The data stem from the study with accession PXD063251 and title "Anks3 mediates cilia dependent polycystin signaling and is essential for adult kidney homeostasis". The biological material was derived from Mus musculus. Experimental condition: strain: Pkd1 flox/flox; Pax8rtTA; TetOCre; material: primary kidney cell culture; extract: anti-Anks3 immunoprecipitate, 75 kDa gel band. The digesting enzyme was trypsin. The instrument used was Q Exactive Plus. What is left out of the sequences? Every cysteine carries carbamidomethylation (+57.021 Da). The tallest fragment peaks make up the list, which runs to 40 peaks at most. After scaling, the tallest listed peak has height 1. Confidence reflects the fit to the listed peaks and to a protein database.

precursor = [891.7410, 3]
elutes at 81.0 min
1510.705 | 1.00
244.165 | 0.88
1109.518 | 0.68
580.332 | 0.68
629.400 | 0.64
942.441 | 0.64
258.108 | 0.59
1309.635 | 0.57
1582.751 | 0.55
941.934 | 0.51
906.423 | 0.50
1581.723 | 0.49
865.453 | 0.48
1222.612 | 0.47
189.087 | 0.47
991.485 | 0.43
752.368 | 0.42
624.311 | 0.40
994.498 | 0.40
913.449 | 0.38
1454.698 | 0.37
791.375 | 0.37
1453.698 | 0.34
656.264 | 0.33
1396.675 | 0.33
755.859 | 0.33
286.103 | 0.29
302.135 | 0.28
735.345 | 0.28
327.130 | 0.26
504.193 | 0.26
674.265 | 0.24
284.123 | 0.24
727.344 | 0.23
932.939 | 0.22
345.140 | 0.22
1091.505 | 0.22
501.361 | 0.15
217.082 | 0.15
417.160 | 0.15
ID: STSSEEAVATEAGGSSLDELQENHPK
Posterior probability: 0.99
Chemical formula: C108H173N31O48
Calculated monoisotopic mass: 2672.2049 Da
Bonds covered: 17 of 25
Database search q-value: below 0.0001
Measured neutral mass: 2672.201 Da
Marked peaks: 1510.705 y14, 244.165 y2, 1109.518 y9, 942.441 y18^2+i, 258.108 b3-H2O, 1309.635 y11, 941.934 y18^2, 906.423 y17^2, 1581.723 y15, 865.453 y7, 1222.612 y10, 189.087 b2, 991.485 y19^2, 752.368 y6, 624.311 y5, 994.498 y8, 1454.698 y13+i, 791.375 y15^2, 1453.698 y13, 1396.675 y12, 755.859 y14^2, 302.135 ATE internal, 735.345 y6-NH3, 674.265 b7-H2O, 284.123 ATE-H2O internal, 727.344 y13^2, 932.939 y18-H2O^2, 345.140 b4-H2O, 1091.505 y21^2, 217.082 SE internal, 417.160 SEEA internal